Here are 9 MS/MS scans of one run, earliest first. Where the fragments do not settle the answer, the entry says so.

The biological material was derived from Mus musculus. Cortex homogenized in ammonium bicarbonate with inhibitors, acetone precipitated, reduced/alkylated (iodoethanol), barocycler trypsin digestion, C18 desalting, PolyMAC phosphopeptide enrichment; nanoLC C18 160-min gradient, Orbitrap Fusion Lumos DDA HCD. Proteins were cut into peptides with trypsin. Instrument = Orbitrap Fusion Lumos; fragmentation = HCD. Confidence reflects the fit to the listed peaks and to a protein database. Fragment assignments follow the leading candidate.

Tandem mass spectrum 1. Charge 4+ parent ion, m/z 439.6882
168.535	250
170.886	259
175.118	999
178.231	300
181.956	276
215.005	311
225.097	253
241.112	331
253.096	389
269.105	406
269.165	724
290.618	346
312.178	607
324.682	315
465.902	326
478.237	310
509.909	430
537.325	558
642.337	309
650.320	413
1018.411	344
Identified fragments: 175.118 y1; 312.178 y2; 537.325 y4; 269.165 y4²⁺; 478.237 y8²⁺; 269.105 b2; 324.682 y5-H2O²⁺; 241.112 a2
Possible sequences:
- MHDS(+79.97)HLSSDEPKHR | 0.65
- MHDSHLS(+79.97)SDEPKHR | 0.15
- MHDSHLSS(+79.97)DEPKHR | 0.10
Same sequence; the site is what is uncertain.

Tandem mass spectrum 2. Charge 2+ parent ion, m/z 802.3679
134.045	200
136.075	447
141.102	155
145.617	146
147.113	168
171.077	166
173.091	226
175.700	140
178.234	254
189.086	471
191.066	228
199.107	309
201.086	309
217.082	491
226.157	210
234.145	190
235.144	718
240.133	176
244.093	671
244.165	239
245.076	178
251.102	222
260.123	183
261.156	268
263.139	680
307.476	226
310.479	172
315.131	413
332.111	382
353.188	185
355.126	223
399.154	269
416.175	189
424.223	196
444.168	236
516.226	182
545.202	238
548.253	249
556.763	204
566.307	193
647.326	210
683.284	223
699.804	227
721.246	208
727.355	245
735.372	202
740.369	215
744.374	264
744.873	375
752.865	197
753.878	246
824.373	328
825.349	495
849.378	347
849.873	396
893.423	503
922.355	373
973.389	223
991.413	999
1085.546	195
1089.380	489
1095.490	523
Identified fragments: 147.113 y1; 261.156 y2; 566.307 y5; 740.369 y7; 263.139 b2; 235.144 a2; 136.075 imm(Y)
Possible sequences:
- VYISS(+79.97)PHSSPAHNK | 0.60
- VYIS(+79.97)SPHSSPAHNK | 0.25
Same sequence; the site is what is uncertain.

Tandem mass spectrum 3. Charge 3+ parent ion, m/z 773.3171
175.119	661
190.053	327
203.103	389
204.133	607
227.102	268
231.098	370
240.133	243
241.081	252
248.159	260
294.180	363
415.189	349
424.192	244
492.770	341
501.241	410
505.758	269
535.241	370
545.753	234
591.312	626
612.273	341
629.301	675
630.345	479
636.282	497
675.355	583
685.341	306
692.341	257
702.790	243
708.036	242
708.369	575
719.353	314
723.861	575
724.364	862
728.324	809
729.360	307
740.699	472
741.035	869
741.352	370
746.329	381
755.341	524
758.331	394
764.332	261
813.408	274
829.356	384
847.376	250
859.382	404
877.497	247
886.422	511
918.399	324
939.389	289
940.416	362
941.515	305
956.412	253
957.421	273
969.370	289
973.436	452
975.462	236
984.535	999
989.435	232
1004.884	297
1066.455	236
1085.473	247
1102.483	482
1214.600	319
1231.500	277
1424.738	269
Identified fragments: 175.119 y1; 190.053 b1; 746.329 b6; 847.376 b7; 424.192 b7²⁺; 918.399 b8; 989.435 b9; 415.189 y3-NH3; 501.241 y4-H3PO4; 629.301 y5-H3PO4; 758.331 y6-H3PO4; 859.382 y7-H3PO4; 973.436 y8-H3PO4; 1102.483 y9-H3PO4; 1231.500 y10-H3PO4; 728.324 b6-H2O; 829.356 b7-H2O
Possible sequences:
- (+42.01)-M(+15.99)KPAMETAAEENTEQS(+79.97)QER | 0.99

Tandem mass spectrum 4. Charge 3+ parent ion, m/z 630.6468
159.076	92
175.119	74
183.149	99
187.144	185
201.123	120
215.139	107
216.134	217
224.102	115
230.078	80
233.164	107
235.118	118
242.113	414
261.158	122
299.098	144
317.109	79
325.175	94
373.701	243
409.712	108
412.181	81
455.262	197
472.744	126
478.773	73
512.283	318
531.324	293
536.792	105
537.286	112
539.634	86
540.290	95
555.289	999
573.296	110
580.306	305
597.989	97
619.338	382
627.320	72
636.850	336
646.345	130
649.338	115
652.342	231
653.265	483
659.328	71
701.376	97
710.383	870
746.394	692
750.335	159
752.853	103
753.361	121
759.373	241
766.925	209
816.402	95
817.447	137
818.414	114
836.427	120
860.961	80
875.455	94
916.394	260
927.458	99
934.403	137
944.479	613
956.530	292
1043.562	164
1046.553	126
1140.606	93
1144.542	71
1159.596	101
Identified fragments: 261.158 y2; 455.262 y4; 512.283 y5; 649.338 y6; 325.175 y6²⁺; 746.394 y7; 373.701 y7²⁺; 956.530 y9; 478.773 y9²⁺; 1043.562 y10; 1140.606 y11; 619.338 y12²⁺; 653.265 b5; 934.403 b8; 1144.542 b10; 555.289 b5-H3PO4; 652.342 b6-H3PO4; 836.427 b8-H3PO4; 916.394 b8-H2O; 1046.553 b10-H3PO4; 597.989 parent-H3PO4³⁺; 187.144 int(TL-CO); 215.139 int(TL); 235.118 int(PH)
Possible sequences:
- RTLS(+79.97)DPPSPLPHGPPNK | 0.60
- RT(+79.97)LSDPPSPLPHGPPNK | 0.40
Same sequence; the site is what is uncertain.

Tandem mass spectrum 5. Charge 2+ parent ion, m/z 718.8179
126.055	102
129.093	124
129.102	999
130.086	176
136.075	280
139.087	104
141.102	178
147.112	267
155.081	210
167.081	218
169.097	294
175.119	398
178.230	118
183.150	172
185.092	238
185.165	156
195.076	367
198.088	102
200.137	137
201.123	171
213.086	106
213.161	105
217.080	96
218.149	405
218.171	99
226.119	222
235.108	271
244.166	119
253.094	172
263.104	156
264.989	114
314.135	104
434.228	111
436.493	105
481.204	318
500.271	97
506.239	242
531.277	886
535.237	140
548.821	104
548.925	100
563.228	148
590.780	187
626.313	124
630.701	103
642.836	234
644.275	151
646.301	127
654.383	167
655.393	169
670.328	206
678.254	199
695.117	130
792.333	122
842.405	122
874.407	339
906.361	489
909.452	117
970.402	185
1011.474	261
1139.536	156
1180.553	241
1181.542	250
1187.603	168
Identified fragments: 147.112 y1; 218.149 y2; 434.228 y4; 531.277 y5; 646.301 y6; 874.407 y8; 1011.474 y9; 506.239 y9²⁺; 263.104 b2; 563.228 b4; 678.254 b5; 906.361 b7; 129.102 y1-H2O; 130.086 y1-NH3; 200.137 y2-H2O; 201.123 y2-NH3; 235.108 a2; 314.135 int(PSE); 481.204 int(HDLD); 136.075 imm(Y)
Possible sequences:
- DFYHDLDPSEAK | 0.99

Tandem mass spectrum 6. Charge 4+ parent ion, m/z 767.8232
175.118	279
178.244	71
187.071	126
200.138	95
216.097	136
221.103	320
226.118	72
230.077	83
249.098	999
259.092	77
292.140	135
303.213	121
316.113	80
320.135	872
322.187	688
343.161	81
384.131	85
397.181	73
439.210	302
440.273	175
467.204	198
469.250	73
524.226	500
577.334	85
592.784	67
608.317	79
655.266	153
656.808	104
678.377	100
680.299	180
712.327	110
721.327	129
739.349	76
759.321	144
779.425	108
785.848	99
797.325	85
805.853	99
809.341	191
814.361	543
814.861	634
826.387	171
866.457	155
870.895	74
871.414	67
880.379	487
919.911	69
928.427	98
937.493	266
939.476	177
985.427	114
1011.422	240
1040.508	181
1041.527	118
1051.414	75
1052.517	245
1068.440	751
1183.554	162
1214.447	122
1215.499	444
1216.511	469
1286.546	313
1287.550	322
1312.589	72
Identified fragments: 175.118 y1; 303.213 y2; 440.273 y3; 577.334 y4; 678.377 y5; 779.425 y6; 866.457 y7; 937.493 y8; 469.250 y8²⁺; 1052.517 y9; 1183.554 y10; 1312.589 y11; 656.808 y11²⁺; 721.327 y12²⁺; 785.848 y13²⁺; 524.226 y13³⁺; 814.361 y14²⁺; 870.895 y15²⁺; 985.427 y17²⁺; 712.327 y12-H2O²⁺; 805.853 y14-NH3²⁺; 316.113 int(GEE); 343.161 int(IDN); 814.861 y14²⁺ iso1
Possible sequences:
- MNC(+57.02)S(+79.97)PTSQIDNIGEEEMDASTTHHKR | 0.80
- MNC(+57.02)SPTS(+79.97)QIDNIGEEEMDASTTHHKR | 0.10
- MNC(+57.02)SPT(+79.97)SQIDNIGEEEMDASTTHHKR | 0.05
Same sequence; the site is what is uncertain.

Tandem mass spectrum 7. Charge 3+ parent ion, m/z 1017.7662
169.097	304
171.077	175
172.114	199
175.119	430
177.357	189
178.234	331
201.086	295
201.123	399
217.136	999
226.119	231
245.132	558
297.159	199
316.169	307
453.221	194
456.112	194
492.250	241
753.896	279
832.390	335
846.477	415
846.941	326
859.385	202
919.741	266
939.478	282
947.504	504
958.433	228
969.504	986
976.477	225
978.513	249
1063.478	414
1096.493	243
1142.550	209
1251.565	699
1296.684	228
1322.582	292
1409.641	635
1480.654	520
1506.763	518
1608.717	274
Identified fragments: 175.119 y1; 846.477 y7; 947.504 y8; 1506.763 y13; 753.896 y13²⁺; 846.941 y15²⁺; 245.132 b2; 316.169 b3; 217.136 a2
Possible sequences:
- MLAESDDS(+79.97)GDEESVSQTDKTELQSTLR | 0.50
- MLAES(+79.97)DDSGDEESVSQTDKTELQSTLR | 0.40
Same sequence; the site is what is uncertain.

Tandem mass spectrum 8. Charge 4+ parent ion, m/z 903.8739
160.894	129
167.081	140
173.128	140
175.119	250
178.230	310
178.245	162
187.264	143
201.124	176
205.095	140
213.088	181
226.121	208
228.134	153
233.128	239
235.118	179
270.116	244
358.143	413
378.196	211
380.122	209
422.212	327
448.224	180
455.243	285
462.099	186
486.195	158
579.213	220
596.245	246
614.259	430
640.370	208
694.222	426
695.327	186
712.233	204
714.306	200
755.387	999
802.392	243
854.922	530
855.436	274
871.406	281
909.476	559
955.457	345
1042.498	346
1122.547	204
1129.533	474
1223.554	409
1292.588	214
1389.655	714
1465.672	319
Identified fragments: 422.212 y4; 755.387 y7; 378.196 y7²⁺; 955.457 y9; 1042.498 y10; 1129.533 y11; 1292.588 y12; 1389.655 y13; 695.327 y13²⁺; 712.233 b7; 486.195 b6-H3PO4; 614.259 b7-H3PO4; 694.222 b7-H2O; 358.143 int(PME)
Possible sequences:
- QGSGS(+79.97)SQPMEVQEGYGFGSDDPYSSAEPHVSGMK | 0.40
- QGS(+79.97)GSSQPMEVQEGYGFGSDDPYSSAEPHVSGMK | 0.35
- QGSGSS(+79.97)QPMEVQEGYGFGSDDPYSSAEPHVSGMK | 0.10
Same sequence; the site is what is uncertain.

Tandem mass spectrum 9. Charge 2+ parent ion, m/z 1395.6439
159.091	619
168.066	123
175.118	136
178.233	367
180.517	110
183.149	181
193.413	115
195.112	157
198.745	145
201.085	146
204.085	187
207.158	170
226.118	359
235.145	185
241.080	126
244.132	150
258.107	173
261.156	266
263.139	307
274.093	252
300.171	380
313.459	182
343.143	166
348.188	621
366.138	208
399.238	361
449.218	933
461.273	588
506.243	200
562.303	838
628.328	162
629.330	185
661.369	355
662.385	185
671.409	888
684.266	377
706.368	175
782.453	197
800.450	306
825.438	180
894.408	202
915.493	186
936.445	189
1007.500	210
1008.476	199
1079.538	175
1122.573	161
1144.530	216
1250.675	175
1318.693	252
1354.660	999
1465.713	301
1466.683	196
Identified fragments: 261.156 y2; 348.188 y3; 461.273 y4; 671.409 y6; 800.450 y7; 263.139 b2; 449.218 b3; 562.303 b4; 661.369 b5; 244.132 y2-NH3; 1144.530 y10-H3PO4; 1354.660 y12-H3PO4; 235.145 a2; 226.118 int(QP); 258.107 int(EQ); 300.171 int(WL); 399.238 int(VWL); 159.091 imm(W)
Possible sequences:
- YVWLVYEQEQPLS(+79.97)C(+57.02)DEPILSNK | 0.99